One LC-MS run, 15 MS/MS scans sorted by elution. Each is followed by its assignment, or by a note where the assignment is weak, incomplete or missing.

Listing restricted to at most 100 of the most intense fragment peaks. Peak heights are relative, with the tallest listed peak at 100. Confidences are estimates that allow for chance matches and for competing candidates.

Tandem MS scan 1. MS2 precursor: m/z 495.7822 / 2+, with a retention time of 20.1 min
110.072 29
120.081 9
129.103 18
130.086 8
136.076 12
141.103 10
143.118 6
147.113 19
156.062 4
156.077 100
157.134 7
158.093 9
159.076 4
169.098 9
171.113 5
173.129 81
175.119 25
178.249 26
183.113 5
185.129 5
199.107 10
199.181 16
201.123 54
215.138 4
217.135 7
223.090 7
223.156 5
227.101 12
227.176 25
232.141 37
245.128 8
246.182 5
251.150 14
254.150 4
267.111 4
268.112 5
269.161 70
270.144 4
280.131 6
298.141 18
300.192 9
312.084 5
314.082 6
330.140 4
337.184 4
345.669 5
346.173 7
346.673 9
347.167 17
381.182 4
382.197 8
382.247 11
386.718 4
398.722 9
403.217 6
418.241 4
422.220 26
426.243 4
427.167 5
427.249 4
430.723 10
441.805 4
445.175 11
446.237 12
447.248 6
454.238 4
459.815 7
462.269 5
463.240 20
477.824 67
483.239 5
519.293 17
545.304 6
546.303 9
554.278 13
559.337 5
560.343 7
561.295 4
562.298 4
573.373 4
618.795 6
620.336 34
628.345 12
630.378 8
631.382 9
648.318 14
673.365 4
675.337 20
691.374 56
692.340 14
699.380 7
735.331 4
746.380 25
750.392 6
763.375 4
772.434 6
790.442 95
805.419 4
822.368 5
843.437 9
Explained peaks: [(175.119, "y1+"), (462.269, "y4+"), (519.293, "y5+"), (620.336, "y6+"), (691.374, "y7+"), (790.442, "y8+"), (201.123, "b2+"), (300.192, "b3+"), (158.093, "y1-NH3+"), (673.365, "y7-H2O+"), (337.184, "y7-H2O++"), (772.434, "y8-H2O+"), (386.718, "y8-H2O++"), (183.113, "b2-H2O+"), (173.129, "a2+")]
Hits:
1) TVVATGSISR (99%)
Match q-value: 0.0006

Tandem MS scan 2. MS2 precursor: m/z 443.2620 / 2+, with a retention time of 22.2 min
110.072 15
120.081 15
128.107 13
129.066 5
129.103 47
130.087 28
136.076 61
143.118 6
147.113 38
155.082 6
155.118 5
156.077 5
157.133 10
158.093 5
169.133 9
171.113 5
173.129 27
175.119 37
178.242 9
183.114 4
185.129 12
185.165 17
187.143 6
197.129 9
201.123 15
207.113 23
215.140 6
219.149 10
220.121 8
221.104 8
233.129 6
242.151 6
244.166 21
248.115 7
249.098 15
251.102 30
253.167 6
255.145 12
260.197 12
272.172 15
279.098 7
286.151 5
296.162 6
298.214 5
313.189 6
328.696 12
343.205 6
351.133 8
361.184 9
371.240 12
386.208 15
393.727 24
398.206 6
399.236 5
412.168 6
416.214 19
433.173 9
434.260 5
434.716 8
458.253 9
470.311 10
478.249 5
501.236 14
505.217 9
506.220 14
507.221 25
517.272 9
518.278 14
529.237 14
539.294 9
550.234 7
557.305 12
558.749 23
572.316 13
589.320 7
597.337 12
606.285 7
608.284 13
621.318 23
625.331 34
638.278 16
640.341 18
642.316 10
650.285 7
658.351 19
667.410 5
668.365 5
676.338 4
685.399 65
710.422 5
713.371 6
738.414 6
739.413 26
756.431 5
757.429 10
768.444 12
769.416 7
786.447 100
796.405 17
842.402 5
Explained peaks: [(147.113, "y1+"), (416.214, "y4+"), (572.316, "y5+"), (685.399, "y6+"), (343.205, "y6++"), (786.447, "y7+"), (393.727, "y7++"), (201.123, "b2+"), (470.311, "b4+"), (739.413, "b7+"), (129.103, "y1-H2O+"), (130.087, "y1-NH3+"), (398.206, "y4-H2O+"), (768.444, "y7-H2O+"), (769.416, "y7-NH3+"), (183.114, "b2-H2O+"), (173.129, "a2+"), (434.260, "parent-H2O++"), (371.240, "internal TLR")]
Hits:
1) VTLRPGDK (98%)
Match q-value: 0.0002

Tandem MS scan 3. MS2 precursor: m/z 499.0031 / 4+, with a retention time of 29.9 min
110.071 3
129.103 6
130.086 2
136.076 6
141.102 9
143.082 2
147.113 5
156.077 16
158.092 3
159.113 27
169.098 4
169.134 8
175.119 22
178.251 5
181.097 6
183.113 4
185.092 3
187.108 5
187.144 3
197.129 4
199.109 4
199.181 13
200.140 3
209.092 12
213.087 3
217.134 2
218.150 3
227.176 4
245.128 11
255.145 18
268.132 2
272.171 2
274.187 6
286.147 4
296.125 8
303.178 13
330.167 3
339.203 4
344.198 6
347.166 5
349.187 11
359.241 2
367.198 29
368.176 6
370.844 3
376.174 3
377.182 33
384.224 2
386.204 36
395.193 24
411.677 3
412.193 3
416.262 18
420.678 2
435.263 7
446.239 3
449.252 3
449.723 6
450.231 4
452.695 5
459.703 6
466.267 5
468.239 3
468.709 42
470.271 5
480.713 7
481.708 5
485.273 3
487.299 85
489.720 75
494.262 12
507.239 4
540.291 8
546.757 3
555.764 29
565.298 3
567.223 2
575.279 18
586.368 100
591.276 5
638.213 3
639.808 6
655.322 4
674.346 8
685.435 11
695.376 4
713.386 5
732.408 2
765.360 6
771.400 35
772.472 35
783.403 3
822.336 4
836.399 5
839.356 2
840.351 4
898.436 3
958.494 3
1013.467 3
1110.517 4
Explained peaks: [(175.119, "y1+"), (274.187, "y2+"), (540.291, "y4+"), (655.322, "y5+"), (898.436, "y7+"), (449.723, "y7++"), (1013.467, "y8+"), (507.239, "y8++"), (1110.517, "y9+"), (555.764, "y9++"), (370.844, "y9+++"), (591.276, "y10++"), (639.808, "y11++"), (384.224, "b4+"), (485.273, "b5+"), (713.386, "b7+"), (158.092, "y1-NH3+"), (386.204, "y3-NH3+"), (546.757, "y9-H2O++"), (268.132, "b3-NH3+"), (367.198, "b4-NH3+"), (695.376, "b7-H2O+"), (200.140, "a2+"), (110.071, "imm(H)")]
Hits:
1) QVGVTIDPAPDDKDHEVR at M+2 (99%)
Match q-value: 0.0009

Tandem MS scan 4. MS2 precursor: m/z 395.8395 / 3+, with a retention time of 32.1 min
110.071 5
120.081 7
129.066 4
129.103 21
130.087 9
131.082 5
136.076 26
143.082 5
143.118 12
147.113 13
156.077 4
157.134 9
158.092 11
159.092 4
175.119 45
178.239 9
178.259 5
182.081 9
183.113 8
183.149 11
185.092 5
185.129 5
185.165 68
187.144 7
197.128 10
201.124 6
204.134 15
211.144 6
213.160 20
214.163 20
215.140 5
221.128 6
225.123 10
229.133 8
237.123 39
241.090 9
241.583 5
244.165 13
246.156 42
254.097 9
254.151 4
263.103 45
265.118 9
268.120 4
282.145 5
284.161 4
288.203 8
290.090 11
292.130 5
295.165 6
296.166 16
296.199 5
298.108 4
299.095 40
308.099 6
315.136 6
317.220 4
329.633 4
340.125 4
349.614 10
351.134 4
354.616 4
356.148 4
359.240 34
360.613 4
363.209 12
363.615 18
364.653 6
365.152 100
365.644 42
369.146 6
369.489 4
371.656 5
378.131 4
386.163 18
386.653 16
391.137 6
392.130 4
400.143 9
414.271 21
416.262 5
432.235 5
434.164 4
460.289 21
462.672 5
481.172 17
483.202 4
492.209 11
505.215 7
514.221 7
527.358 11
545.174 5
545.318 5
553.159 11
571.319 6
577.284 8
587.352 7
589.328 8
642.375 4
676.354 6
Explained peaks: [(175.119, "y1+"), (246.156, "y2+"), (359.240, "y3+"), (460.289, "y4+"), (589.328, "y5+"), (295.165, "y5++"), (371.656, "y6++"), (514.221, "y9++"), (158.092, "y1-NH3+"), (229.133, "y2-NH3+"), (571.319, "y5-H2O+"), (505.215, "y9-H2O++"), (131.082, "a2+")]
Hits:
1) GTGIDDETLAR with a calcium ion in place of two protons (+37.947 Da) (unlocalised) (90%)

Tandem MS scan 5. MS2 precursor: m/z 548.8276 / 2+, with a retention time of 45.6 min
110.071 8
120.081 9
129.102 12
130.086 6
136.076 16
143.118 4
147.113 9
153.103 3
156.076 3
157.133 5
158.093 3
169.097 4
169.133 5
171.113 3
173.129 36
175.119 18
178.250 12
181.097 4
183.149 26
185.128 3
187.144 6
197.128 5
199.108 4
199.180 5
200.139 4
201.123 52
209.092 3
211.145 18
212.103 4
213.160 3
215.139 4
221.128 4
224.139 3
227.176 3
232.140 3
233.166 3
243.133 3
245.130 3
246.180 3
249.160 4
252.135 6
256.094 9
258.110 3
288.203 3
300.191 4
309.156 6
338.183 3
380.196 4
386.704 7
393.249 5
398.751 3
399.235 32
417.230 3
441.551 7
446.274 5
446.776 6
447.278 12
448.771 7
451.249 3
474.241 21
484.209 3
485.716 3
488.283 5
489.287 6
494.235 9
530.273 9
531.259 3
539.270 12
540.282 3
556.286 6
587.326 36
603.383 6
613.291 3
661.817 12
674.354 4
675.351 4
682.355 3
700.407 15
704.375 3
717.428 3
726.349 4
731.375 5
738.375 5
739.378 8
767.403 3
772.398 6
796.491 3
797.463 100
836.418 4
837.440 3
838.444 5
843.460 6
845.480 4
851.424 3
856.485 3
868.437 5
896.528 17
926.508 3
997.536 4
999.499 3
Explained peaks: [(175.119, "y1+"), (474.241, "y5+"), (587.326, "y6+"), (700.407, "y7+"), (797.463, "y8+"), (399.235, "y8++"), (896.528, "y9+"), (448.771, "y9++"), (201.123, "b2+"), (300.191, "b3+"), (158.093, "y1-NH3+"), (173.129, "a2+"), (143.118, "internal IG-CO"), (169.133, "internal VP-CO"), (171.113, "internal IG"), (183.149, "internal PI-CO"), (197.128, "internal VP"), (199.180, "internal II-CO"), (211.145, "internal PI"), (227.176, "internal II")]
Hits:
1) TVVPIIGGGQR (99%)
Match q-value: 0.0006

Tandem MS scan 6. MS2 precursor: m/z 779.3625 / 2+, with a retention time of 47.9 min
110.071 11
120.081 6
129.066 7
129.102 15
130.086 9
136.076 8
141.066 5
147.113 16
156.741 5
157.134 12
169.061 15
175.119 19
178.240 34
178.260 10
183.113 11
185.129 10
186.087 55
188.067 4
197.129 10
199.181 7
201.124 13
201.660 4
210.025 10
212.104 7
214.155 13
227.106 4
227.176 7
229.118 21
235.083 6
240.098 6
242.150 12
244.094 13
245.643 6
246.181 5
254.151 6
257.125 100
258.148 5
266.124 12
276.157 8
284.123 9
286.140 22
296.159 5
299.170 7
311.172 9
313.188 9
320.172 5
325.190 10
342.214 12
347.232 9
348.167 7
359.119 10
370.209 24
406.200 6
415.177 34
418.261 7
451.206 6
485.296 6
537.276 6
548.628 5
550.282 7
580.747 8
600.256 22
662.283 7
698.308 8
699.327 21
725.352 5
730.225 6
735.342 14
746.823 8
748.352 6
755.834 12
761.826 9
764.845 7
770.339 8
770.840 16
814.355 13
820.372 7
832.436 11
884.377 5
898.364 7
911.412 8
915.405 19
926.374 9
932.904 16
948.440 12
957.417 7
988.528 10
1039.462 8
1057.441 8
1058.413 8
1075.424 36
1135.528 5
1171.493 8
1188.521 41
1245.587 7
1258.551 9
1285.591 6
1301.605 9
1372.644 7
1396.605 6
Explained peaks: [(415.177, "y3+"), (600.256, "y5+"), (699.327, "y6+"), (814.355, "y7+"), (915.405, "y8+"), (1075.424, "y9+"), (1188.521, "y10+"), (1301.605, "y11+"), (1372.644, "y12+"), (186.087, "b2+"), (257.125, "b3+"), (370.209, "b4+"), (898.364, "y8-NH3+"), (1058.413, "y9-NH3+"), (1171.493, "y10-NH3+"), (169.061, "b2-NH3+"), (240.098, "b3-NH3+"), (342.214, "a4+"), (770.840, "parent-NH3++"), (313.188, "internal QAI"), (451.206, "internal GQHQ"), (110.071, "imm(H)")]
Hits:
1) GQAIIC(+57.02)TDVGQHQM (99%)
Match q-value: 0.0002

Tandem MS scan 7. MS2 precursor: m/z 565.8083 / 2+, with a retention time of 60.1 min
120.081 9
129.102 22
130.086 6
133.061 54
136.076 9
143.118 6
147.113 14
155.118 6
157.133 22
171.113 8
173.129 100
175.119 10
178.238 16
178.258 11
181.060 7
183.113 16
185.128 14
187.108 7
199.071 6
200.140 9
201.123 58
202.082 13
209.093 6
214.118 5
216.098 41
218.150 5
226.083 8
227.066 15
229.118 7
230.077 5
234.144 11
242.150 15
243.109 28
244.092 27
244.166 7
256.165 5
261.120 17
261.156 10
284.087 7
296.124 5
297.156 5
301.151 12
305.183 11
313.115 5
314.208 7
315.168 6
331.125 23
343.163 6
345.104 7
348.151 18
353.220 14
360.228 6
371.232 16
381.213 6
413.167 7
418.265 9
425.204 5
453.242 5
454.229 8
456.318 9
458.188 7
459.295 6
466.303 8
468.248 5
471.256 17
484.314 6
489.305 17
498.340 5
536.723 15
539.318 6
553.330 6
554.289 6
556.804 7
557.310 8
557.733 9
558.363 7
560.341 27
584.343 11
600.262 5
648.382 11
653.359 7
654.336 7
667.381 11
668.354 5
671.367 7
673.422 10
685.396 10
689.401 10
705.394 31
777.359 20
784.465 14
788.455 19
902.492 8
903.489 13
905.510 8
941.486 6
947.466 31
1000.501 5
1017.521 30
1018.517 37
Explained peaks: [(147.113, "y1+"), (234.144, "y2+"), (305.183, "y3+"), (418.265, "y4+"), (489.305, "y5+"), (560.341, "y6+"), (673.422, "y7+"), (788.455, "y8+"), (902.492, "y9+"), (1017.521, "y10+"), (229.118, "b2+"), (343.163, "b3+"), (458.188, "b4+"), (129.102, "y1-H2O+"), (130.086, "y1-NH3+"), (1000.501, "y10-NH3+"), (201.123, "a2+"), (315.168, "a3+"), (556.804, "parent-H2O++"), (557.310, "parent-H2O++ 13C"), (1018.517, "y10+ 13C")]
Hits:
1) LN(+0.98)NDLAALASK (95%)
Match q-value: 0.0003

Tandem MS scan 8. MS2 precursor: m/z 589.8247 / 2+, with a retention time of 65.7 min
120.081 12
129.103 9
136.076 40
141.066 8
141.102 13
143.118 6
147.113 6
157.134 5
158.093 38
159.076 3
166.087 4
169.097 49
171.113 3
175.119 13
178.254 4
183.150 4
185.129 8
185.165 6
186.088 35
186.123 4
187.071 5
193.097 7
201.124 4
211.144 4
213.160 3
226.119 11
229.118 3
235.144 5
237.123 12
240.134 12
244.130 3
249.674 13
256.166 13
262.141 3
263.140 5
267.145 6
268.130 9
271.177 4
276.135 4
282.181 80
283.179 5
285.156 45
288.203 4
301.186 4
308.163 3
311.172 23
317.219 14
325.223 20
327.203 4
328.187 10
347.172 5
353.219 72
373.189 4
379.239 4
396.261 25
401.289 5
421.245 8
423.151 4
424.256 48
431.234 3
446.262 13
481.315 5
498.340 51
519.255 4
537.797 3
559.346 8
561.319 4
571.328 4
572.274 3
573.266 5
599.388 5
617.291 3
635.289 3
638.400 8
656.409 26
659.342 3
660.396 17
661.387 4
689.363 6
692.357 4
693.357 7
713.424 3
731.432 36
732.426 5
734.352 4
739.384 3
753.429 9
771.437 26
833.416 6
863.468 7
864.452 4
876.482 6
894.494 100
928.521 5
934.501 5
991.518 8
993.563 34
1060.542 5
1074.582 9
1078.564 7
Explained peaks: [(147.113, "y1+"), (317.219, "y3+"), (446.262, "y4+"), (559.346, "y5+"), (660.396, "y6+"), (731.432, "y7+"), (894.494, "y8+"), (993.563, "y9+"), (186.088, "b2+"), (285.156, "b3+"), (519.255, "b5+"), (129.103, "y1-H2O+"), (713.424, "y7-H2O+"), (876.482, "y8-H2O+"), (267.145, "b3-H2O+"), (268.130, "b3-NH3+"), (158.093, "a2+"), (136.076, "imm(Y)")]
Hits:
1) NAVYATIEGLK (99%)
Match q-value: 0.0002

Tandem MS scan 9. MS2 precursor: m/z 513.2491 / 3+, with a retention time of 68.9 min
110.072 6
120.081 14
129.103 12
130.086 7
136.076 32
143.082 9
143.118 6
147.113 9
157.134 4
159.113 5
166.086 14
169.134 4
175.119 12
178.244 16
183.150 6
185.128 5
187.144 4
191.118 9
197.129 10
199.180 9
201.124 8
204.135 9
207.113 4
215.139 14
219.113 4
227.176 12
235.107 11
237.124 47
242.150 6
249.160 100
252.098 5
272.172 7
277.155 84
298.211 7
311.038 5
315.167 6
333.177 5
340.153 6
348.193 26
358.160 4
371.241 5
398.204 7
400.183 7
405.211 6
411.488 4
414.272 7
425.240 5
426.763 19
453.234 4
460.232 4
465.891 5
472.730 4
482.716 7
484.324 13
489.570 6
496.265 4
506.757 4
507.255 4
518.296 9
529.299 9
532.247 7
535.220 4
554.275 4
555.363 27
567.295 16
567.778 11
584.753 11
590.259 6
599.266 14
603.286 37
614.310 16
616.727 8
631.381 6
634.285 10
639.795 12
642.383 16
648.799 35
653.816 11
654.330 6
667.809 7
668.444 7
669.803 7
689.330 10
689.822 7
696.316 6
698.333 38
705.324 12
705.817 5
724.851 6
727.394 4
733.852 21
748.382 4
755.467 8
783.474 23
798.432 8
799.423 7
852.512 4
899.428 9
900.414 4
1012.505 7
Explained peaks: [(147.113, "y1+"), (204.135, "y2+"), (333.177, "y3+"), (599.266, "y11++"), (648.799, "y12++"), (698.333, "y13++"), (465.891, "y13+++"), (733.852, "y14++"), (489.570, "y14+++"), (143.082, "b2+"), (242.150, "b3+"), (129.103, "y1-H2O+"), (130.086, "y1-NH3+"), (315.167, "y3-H2O+"), (590.259, "y11-H2O++"), (639.795, "y12-H2O++"), (689.330, "y13-H2O++"), (689.822, "y13-NH3++"), (724.851, "y14-H2O++")]
Hits:
1) AAVVLVGAQWGDEGK with a calcium ion in place of two protons (+37.947 Da) (unlocalised) (90%)

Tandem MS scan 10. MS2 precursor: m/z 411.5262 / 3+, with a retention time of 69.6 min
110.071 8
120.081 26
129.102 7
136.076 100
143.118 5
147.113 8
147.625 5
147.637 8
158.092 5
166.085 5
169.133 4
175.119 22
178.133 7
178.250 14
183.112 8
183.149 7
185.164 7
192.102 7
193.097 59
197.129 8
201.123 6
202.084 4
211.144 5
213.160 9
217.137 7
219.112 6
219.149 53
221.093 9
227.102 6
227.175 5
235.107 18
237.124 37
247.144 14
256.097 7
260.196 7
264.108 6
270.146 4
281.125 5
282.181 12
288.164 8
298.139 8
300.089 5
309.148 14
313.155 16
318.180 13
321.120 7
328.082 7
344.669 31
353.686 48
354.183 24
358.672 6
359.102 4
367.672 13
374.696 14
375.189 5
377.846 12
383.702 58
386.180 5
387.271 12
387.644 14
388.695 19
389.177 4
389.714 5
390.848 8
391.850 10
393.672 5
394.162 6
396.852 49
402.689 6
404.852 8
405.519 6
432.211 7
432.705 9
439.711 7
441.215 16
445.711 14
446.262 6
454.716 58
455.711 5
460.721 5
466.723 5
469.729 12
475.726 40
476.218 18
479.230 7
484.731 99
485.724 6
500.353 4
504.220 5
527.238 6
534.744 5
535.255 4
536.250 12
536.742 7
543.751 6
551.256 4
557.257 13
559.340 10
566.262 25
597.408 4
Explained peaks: [(175.119, "y1+"), (387.271, "y3+"), (500.353, "y4+"), (597.408, "y5+"), (441.215, "y7++"), (484.731, "y8++"), (566.262, "y9++"), (377.846, "y9+++"), (158.092, "y1-NH3+"), (432.211, "y7-H2O++"), (432.705, "y7-NH3++"), (475.726, "y8-H2O++"), (476.218, "y8-NH3++"), (557.257, "y9-H2O++"), (237.124, "a2+"), (405.519, "parent-H2O+++"), (136.076, "imm(Y)")]
Hits:
1) TYSDMPLLVR with a calcium ion in place of two protons (+37.947 Da) (unlocalised) (90%)

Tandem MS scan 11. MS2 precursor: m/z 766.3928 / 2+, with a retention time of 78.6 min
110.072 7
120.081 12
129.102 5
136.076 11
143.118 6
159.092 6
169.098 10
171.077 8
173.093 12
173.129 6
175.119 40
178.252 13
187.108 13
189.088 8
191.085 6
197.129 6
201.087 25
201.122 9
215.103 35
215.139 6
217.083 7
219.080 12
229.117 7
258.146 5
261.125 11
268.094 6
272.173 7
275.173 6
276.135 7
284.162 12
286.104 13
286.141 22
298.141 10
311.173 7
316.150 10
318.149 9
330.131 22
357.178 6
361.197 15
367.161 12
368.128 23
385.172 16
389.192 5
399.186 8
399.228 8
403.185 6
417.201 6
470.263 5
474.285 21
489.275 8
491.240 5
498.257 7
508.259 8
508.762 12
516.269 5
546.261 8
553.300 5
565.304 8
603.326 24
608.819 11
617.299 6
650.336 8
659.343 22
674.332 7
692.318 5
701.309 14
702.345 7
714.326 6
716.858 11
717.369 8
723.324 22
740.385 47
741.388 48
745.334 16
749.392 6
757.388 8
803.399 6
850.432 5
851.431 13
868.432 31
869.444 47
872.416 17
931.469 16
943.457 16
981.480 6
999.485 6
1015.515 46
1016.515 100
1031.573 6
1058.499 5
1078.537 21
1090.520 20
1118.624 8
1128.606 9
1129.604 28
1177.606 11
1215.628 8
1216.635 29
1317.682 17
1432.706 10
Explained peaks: [(175.119, "y1+"), (361.197, "y2+"), (474.285, "y3+"), (603.326, "y4+"), (740.385, "y5+"), (868.432, "y6+"), (1015.515, "y7+"), (508.259, "y7++"), (1128.606, "y8+"), (1215.628, "y9+"), (215.103, "b2+"), (316.150, "b3+"), (403.185, "b4+"), (516.269, "b5+"), (850.432, "y6-H2O+"), (851.431, "y6-NH3+"), (650.336, "y10-NH3++"), (298.141, "b3-H2O+"), (385.172, "b4-H2O+"), (498.257, "b5-H2O+"), (187.108, "a2+"), (757.388, "parent-NH3++"), (417.201, "internal DTSL"), (110.072, "imm(H)"), (120.081, "imm(F)"), (159.092, "imm(W)"), (508.762, "y7++ 13C"), (741.388, "y5+ 13C"), (1016.515, "y7+ 13C"), (1129.604, "y8+ 13C"), (1216.635, "y9+ 13C")]
Hits:
1) VDTSLFQHELWR at M+1 (99%)
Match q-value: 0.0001

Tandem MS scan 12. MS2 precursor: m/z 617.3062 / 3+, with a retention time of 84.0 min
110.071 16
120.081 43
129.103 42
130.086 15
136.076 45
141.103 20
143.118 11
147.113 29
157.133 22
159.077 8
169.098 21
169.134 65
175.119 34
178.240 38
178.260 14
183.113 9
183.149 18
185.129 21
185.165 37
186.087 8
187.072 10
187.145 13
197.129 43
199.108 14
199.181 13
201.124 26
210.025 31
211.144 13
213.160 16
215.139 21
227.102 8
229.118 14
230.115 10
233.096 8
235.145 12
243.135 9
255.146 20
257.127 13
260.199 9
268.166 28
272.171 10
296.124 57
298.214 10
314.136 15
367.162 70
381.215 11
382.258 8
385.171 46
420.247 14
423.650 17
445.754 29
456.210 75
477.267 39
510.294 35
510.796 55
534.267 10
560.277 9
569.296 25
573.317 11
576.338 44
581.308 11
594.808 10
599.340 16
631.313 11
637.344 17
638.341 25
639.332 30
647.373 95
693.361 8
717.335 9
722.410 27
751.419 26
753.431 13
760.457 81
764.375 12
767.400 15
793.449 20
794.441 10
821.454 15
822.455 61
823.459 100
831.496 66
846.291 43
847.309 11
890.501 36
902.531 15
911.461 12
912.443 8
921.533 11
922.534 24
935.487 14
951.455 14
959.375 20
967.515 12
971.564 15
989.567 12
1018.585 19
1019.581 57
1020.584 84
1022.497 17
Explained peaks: [(147.113, "y1+"), (381.215, "y3+"), (767.400, "y7+"), (967.515, "y9+"), (129.103, "y1-H2O+"), (130.086, "y1-NH3+"), (120.081, "imm(F)")]
Hits:
1) KFDDQTFSLTDAVSFK at M+1 (30%)
2) none of these (70%)

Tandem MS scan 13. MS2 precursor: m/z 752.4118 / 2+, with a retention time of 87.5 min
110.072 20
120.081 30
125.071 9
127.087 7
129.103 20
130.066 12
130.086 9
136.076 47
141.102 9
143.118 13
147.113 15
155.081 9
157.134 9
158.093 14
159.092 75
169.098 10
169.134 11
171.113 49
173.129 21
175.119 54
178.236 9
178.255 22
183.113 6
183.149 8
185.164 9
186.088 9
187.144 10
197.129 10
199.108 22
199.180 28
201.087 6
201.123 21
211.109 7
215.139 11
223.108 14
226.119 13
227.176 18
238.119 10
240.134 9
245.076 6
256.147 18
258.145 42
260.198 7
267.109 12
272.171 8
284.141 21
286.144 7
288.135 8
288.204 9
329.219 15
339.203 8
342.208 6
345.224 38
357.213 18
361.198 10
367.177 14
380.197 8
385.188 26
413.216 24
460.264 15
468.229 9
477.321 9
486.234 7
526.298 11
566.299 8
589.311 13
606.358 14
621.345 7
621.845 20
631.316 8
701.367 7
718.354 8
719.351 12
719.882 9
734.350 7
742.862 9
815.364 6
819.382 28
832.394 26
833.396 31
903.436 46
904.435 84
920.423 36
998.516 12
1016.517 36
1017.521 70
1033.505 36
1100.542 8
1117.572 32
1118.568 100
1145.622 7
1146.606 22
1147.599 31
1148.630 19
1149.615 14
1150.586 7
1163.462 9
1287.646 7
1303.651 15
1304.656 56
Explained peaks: [(175.119, "y1+"), (288.204, "y2+"), (345.224, "y3+"), (631.316, "y6+"), (819.382, "y8+"), (920.423, "y9+"), (1033.505, "y10+"), (1146.606, "y11+"), (201.123, "b2+"), (258.145, "b3+"), (357.213, "b4+"), (158.093, "y1-NH3+"), (183.113, "b2-H2O+"), (240.134, "b3-H2O+"), (339.203, "b4-H2O+"), (173.129, "a2+"), (329.219, "a4+"), (1147.599, "y11+ 13C")]
Hits:
1) SLGVILTGMGNDGLR at M+1 (90%)
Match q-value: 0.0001

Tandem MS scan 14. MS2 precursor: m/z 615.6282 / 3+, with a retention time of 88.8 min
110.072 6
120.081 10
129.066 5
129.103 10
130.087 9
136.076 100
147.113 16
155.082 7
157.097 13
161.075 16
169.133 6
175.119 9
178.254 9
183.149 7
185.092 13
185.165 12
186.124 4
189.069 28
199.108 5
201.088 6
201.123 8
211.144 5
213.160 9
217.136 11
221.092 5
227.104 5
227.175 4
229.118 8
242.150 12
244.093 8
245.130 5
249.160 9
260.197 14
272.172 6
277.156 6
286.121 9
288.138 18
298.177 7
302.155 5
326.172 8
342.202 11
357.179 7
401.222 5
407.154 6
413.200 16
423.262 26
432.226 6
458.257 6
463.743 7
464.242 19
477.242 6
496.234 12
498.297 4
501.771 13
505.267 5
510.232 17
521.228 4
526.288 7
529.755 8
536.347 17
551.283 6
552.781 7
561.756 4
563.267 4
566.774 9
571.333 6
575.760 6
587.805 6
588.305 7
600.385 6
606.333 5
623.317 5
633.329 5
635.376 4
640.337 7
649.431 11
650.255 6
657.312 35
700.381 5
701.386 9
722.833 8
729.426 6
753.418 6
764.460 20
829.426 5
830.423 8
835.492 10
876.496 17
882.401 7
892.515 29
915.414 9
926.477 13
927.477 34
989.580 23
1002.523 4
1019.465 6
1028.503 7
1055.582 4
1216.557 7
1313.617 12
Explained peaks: [(432.226, "y3+"), (563.267, "y4+"), (915.414, "y7+"), (1028.503, "y8+"), (1216.557, "y10+"), (1313.617, "y11+"), (657.312, "y11++"), (722.833, "y12++"), (189.069, "b2+"), (288.138, "b3+"), (401.222, "b4+"), (277.156, "y2-H2O+"), (161.075, "a2+"), (286.121, "internal MPG"), (302.155, "internal GMI"), (110.072, "imm(H)"), (136.076, "imm(Y)")]
Hits:
1) GMVIMPGMINTHMHLY (99%)
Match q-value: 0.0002

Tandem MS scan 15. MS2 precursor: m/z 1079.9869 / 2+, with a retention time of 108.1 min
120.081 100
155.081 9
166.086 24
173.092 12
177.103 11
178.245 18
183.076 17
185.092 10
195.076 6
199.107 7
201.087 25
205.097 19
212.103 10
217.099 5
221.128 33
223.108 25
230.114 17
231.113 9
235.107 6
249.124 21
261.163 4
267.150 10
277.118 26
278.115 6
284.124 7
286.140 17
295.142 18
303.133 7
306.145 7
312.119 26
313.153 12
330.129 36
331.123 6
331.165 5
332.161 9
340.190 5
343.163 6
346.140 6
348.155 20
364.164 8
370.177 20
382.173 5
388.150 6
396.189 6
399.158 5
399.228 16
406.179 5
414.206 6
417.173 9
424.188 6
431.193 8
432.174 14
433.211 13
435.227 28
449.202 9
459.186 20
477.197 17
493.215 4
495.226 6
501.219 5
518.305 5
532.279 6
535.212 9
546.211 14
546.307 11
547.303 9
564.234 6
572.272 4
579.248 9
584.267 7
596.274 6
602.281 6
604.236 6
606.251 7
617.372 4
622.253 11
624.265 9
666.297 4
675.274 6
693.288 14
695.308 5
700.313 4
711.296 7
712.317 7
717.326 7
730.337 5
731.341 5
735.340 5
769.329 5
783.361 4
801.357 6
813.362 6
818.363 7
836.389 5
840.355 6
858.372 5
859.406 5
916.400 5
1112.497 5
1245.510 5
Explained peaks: [(166.086, "y1+"), (223.108, "y2+"), (370.177, "y3+"), (572.272, "y5+"), (201.087, "b2+"), (330.129, "b3+"), (477.197, "b4+"), (624.265, "b5+"), (711.296, "b6+"), (858.372, "b7+"), (1245.510, "b11+"), (205.097, "y2-H2O+"), (783.361, "y7-H2O+"), (183.076, "b2-H2O+"), (312.119, "b3-H2O+"), (459.186, "b4-H2O+"), (606.251, "b5-H2O+"), (693.288, "b6-H2O+"), (840.355, "b7-H2O+"), (173.092, "a2+"), (449.202, "a4+"), (596.274, "a5+"), (306.145, "internal FGT"), (331.123, "internal TND"), (343.163, "internal NDL"), (348.155, "internal AEF"), (364.164, "internal FFS-H2O"), (382.173, "internal FFS"), (406.179, "internal EFF-H2O"), (424.188, "internal EFF"), (495.226, "internal AEFF"), (120.081, "imm(F)")]
Hits:
1) EAEFFSFGTNDLTQTTFGF (99%)
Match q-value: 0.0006

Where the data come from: Taxonomy: Moorella thermoacetica ATCC 39073. Proteins extracted with 1% SDS and 8 M urea, sonicated, trypsin digested, C18 spin column cleanup; EASY-nano-LC 1200 coupled to Orbitrap Fusion Lumos, DDA, label-free. Experimental condition: strain: ATCC 39073. Cleavage enzyme: trypsin. MS/MS on Orbitrap Fusion Lumos, fragmentation by HCD.